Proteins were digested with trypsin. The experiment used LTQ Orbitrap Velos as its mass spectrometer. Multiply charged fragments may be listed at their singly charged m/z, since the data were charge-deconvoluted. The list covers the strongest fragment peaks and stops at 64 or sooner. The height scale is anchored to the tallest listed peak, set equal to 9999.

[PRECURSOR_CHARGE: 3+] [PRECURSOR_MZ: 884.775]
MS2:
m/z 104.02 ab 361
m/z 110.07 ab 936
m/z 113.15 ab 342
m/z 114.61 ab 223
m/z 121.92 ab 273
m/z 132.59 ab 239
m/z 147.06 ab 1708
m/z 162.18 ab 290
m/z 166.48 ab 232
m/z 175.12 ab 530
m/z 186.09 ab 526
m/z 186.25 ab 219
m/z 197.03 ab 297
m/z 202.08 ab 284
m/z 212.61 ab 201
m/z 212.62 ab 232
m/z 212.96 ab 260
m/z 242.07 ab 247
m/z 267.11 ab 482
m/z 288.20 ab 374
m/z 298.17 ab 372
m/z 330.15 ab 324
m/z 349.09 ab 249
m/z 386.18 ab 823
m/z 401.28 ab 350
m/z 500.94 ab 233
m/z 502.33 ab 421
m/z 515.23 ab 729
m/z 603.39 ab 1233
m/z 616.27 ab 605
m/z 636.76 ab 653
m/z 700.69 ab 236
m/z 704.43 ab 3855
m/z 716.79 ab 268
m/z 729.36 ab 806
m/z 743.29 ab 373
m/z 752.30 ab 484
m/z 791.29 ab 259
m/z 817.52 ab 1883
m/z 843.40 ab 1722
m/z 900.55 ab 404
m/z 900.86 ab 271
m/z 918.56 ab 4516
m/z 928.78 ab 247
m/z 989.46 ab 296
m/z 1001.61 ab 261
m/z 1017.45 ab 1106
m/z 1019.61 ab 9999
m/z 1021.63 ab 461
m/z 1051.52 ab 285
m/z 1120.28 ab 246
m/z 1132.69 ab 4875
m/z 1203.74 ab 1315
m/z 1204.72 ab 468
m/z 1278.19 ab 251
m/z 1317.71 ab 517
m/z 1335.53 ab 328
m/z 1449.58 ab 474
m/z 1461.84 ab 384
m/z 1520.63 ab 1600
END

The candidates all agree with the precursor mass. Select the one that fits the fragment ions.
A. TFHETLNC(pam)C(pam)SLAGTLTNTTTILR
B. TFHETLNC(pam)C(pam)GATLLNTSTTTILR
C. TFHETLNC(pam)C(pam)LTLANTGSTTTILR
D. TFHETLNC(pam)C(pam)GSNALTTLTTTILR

Answer: D

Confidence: 0.99
Ions assigned:
ion	m/z
imm H	110.07
y1	175.12
int NA	186.09
int SN	202.08
int HE	267.11
y2	288.20
b3	386.18
y3	401.28
y4	502.33
b4	515.23
y5	603.39
b5	616.27
y6	704.43
b12-NH3^2+	716.79
b6	729.36
b13-NH3^2+	752.30
y7	817.52
b7	843.40
y8-H2O	900.55
y8	918.56
y9-H2O	1001.61
b8	1017.45
y9	1019.61
y10	1132.69
y11	1203.74
b11	1335.53
b12	1449.58
y14	1461.84
b13	1520.63